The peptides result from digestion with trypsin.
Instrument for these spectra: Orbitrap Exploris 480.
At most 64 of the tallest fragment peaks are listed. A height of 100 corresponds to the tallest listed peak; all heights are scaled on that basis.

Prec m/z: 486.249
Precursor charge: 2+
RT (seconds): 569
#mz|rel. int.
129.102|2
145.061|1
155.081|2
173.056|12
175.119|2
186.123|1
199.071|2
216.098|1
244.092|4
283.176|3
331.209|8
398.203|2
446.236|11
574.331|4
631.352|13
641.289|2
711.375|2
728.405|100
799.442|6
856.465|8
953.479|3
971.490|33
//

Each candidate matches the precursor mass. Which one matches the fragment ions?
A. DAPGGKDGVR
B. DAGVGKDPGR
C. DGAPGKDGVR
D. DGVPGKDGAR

The answer is DGAPGKDGVR, option C. Matched b and y ions stand at 7 for A, 4 for B, 11 for C and 4 for D.

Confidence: firm, 99%
Matched peaks: a2+ = 145.061 | internal-PG = 155.081 | b2+ = 173.056 | y1+ = 175.119 | internal-GK = 186.123 | a3+ = 216.098 | b3+ = 244.092 | internal-PGK = 283.176 | y3+ = 331.209 | internal-PGKD = 398.203 | y4+ = 446.236 | y5+ = 574.331 | y6+ = 631.352 | b7+ = 641.289 | y7-NH3+ = 711.375 | y7+ = 728.405 | y8+ = 799.442 | y9+ = 856.465 | parent+ = 971.490